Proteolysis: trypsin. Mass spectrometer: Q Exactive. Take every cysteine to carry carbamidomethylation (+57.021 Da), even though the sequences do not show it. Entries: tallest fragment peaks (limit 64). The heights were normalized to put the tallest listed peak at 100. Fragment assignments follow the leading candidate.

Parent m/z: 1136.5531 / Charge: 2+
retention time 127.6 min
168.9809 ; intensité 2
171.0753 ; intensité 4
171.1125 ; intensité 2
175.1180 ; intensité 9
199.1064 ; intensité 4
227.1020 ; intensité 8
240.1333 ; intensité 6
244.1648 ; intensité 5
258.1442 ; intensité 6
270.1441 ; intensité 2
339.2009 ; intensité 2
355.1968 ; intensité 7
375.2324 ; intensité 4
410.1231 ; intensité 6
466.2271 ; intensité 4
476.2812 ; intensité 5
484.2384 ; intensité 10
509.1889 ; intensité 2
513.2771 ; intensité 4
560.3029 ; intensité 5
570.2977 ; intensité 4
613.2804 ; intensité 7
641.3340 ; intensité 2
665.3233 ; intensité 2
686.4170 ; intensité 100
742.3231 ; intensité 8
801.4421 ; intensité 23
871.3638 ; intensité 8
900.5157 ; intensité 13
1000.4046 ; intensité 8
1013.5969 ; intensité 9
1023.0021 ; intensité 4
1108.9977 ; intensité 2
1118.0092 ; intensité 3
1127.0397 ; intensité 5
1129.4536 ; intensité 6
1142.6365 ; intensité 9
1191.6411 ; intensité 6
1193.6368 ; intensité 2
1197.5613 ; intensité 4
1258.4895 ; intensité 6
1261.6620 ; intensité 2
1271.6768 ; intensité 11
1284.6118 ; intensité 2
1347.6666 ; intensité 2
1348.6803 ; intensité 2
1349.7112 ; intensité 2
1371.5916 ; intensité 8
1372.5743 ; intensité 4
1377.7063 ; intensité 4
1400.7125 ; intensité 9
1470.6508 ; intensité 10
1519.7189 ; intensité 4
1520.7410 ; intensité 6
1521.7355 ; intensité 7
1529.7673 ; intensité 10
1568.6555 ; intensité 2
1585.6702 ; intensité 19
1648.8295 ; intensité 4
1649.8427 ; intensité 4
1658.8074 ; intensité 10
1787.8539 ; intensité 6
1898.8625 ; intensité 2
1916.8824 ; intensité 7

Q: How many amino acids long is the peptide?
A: The peptide is 20 residues long.

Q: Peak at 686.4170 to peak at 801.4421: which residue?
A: Observed 115.0251, residue mass 115.0269, matched to aspartate (D).

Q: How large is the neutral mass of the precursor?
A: M = (m/z − 1.00728) × 2 = 2271.092 Da.

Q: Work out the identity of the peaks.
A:
ion	m/z
y(1)	175.1180
y(3)	375.2324
y(4)	476.2812
y(6)	686.4170
y(7)	801.4421
y(8)	900.5157
y(9)	1013.5969
y(10)	1142.6365
y(11)	1271.6768
y(12)	1400.7125
y(13)	1529.7673
y(14)	1658.8074
y(15)	1787.8539
b(12)	1372.5743
b(14)-H2O	1568.6555
internal KE-H2O	240.1333
internal KE	258.1442
internal PKE	355.1968
internal PKEE	484.2384
internal PKEEE	613.2804
internal PKEEEE	742.3231

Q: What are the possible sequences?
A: SGDPKEEEEEELVDPLTTVR
Estimated probability: 0.90

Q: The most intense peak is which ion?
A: You are looking at y(6) at m/z 686.4170, which corresponds to the last 6 residues (PLTTVR), charge 1+.

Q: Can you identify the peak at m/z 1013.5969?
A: m/z 1013.5969 is y(9): the last 9 residues (LVDPLTTVR), charge 1+.

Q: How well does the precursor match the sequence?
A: From the calculated m/z, 1136.5450, an error of +7.1 ppm follows.

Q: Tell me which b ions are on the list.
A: b12.